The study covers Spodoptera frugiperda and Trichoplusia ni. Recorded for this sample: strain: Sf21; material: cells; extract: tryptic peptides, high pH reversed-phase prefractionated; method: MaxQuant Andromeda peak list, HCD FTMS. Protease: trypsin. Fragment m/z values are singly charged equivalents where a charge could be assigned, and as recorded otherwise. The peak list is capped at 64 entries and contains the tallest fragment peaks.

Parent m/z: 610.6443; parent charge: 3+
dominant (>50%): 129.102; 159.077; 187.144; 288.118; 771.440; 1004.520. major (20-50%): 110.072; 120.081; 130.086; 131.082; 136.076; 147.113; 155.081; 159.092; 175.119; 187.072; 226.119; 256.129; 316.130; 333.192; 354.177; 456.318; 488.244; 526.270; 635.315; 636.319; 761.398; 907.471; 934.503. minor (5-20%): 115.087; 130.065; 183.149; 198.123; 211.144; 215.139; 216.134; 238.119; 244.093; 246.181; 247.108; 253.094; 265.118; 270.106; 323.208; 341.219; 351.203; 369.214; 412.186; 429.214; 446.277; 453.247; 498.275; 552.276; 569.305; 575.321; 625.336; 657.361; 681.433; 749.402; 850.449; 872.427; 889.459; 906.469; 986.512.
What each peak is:
y1 +K: 147.11
y2 +W: 333.19
y3 +L: 446.28
y4 +E: 575.32
y5 +W: 761.40
y6 +Q: 889.46
b2 +SK: 216.13
b5 +PQQ: 569.31
y1-H2O: 129.10
y1-NH3: 130.09
y6-NH3: 872.43
b2-H2O: 198.12
b5-NH3: 552.28
immonium W: 159.09
Hits: {"SKPQQVSADQWELWK": "99%"}
Theoretical neutral mass: 1828.9108 Da | From protein: G kinase-anchoring protein 1 (LOC118273922, A0A2H1VVD9) | Residues: 61-75 | Taxon: Spodoptera frugiperda | Observed mass: 1828.911 Da